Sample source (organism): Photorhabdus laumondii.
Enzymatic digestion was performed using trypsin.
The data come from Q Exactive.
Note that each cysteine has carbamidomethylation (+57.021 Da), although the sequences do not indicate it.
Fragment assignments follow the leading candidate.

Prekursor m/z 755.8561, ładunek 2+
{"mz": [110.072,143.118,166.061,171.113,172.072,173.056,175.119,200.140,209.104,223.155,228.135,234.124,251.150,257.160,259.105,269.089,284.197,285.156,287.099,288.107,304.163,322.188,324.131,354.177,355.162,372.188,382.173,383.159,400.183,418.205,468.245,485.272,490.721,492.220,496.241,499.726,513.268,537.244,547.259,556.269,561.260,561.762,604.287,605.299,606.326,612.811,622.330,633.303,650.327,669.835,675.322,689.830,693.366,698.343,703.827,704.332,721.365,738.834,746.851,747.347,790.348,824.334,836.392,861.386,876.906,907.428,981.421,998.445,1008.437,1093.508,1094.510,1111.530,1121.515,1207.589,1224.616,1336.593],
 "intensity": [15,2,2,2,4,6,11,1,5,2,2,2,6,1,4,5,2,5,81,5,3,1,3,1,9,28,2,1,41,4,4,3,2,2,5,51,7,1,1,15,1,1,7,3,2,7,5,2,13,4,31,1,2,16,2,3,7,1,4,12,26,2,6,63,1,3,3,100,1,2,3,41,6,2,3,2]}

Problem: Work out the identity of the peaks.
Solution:
175.12	y(1)+
304.16	y(2)+
418.21	y(3)+
604.29	y(4)+
675.32	y(5)+
790.35	y(6)+
861.39	y(7)+
998.45	y(8)+
499.73	y(8)++
1111.53	y(9)+
556.27	y(9)++
1224.62	y(10)+
612.81	y(10)++
669.84	y(11)++
698.34	y(12)++
173.06	b(2)+
287.10	b(3)+
400.18	b(4)+
513.27	b(5)+
650.33	b(6)+
721.37	b(7)+
836.39	b(8)+
907.43	b(9)+
1093.51	b(10)+
547.26	b(10)++
1336.59	b(12)+
981.42	y(8)-NH3+
490.72	y(8)-H2O++
1094.51	y(9)-NH3+
689.83	y(12)-NH3++
269.09	b(3)-H2O+
382.17	b(4)-H2O+
383.16	b(4)-NH3+
496.24	b(5)-NH3+
633.30	b(6)-NH3+
704.33	b(7)-NH3+
259.11	a(3)+
372.19	a(4)+
485.27	a(5)+
622.33	a(6)+
693.37	a(7)+
746.85	precursor-H2O++
747.35	precursor-NH3++
172.07	internal GN
200.14	internal NI-CO
209.10	internal HA
223.16	internal IH-CO
228.14	internal NI
251.15	internal IH
285.16	internal GNI
322.19	internal IHA
324.13	internal HAD
110.07	immonium H
288.11	b(3)+ 13C
605.30	y(4)+ 13C

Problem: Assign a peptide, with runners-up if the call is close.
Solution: DGNIIHADAWNER
Posterior probability: 99%

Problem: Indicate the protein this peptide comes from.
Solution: Photorhabdus luminescens subsp. laumondii TTO1 complete genome segment 12/17 (plu3254, Q7N244), residues 148 to 160.